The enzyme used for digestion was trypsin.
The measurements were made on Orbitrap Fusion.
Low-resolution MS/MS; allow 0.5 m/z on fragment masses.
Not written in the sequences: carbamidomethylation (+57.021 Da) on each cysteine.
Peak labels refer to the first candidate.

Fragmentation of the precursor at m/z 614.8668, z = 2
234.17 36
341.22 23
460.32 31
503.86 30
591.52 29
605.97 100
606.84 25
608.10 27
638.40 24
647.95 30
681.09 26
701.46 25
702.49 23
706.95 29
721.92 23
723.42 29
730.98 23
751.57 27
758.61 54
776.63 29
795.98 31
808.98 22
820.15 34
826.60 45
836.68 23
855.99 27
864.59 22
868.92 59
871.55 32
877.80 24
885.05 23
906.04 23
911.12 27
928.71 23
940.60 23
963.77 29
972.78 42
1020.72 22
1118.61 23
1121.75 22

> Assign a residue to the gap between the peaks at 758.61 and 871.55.
Gap of 112.94 observed, consistent with residue mass 113.08 for leucine or isoleucine (L/I).

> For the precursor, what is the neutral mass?
1227.719 Da, the result of (m/z minus 1.00728) times 2.

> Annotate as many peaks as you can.
y2 +SK 234.17; y4 +LL 460.32; y6 +QI 701.46; y7 +G 758.61; y8 +I 871.55; y9 +T 972.78; b3-NH3 341.22; b6-H2O 638.40; b8-H2O 864.59; prec-H2O++ 605.97

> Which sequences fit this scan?
QQTIGQILLSK (0.99)